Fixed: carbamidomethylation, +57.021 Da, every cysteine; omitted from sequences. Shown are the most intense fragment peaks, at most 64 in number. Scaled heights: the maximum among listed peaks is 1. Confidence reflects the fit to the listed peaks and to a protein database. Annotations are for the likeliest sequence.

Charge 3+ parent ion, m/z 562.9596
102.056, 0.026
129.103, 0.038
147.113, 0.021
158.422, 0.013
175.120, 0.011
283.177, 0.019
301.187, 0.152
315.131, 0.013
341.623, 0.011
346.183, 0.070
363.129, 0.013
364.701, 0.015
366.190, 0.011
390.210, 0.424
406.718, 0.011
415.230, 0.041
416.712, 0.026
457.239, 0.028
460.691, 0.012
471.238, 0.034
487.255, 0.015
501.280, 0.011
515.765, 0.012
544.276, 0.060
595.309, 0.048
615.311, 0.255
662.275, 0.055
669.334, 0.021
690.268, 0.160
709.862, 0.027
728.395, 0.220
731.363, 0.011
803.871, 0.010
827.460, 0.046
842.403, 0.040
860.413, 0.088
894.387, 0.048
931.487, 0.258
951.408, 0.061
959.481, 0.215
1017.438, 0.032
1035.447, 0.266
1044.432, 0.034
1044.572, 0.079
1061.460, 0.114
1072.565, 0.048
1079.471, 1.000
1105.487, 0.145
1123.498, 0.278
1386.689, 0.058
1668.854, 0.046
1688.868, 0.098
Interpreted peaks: 102.056: Imm-E, 129.103: y1-H2O+, 147.113: y1+, 283.177: y3-H2O+, 301.187: y3+, 315.131: internal-AEN, 364.701: y7++, 366.190: b6++, 415.230: y4+, 471.238: b8-H2O++, 501.280: b4+, 544.276: y5+, 615.311: y6+, 728.395: y7+, 731.363: b6+, 827.460: y8+, 842.403: b7-H2O+, 860.413: b7+, 931.487: a8+, 959.481: b8+, 1044.572: a9+, 1072.565: b9+, 1386.689: b12+
Peptide: SREKTEEVIAENPGK - very high
Chemical formula: C70H119N21O27
Error: -0.9 ppm
Matched intensity: 36%
Backbone bonds with an ion: 9 of 14
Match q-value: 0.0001
Observed mass: 1685.857 Da
Order not shown by the fragments: S1-K4, T5-E6, P13-G14

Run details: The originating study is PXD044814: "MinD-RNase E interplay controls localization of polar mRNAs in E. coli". Organism of origin: Escherichia coli. Recorded for this sample: strain: chi1488 (minicell-producing); material: minicells (cell poles); extract: anti-GFP pull-down of MS2-GFP-bound RNA, on-bead tryptic digest. Digest: trypsin. For these measurements the instrument was Q Exactive Plus. Charge deconvolution was applied to those fragments whose charge was readable.